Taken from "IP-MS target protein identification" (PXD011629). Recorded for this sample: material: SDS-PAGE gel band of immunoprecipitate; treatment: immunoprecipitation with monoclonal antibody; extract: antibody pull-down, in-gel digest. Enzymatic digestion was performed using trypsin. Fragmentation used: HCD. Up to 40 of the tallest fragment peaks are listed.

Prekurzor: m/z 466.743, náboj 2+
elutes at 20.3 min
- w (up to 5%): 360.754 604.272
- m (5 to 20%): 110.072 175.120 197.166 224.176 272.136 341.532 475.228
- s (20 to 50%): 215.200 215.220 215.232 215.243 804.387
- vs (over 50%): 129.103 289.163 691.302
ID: KLSEADNR
Probability correct: 0.99
Molecular formula: C37H65N13O15; Share of listed intensity explained: 48%; Bonds covered: 6 of 7; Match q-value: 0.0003
What each peak is:
ion	m/z
y1	175.120
b2-H2O	224.176
y2-NH3	272.136
y2	289.163
y4	475.228
y5	604.272
y6	691.302
y7	804.387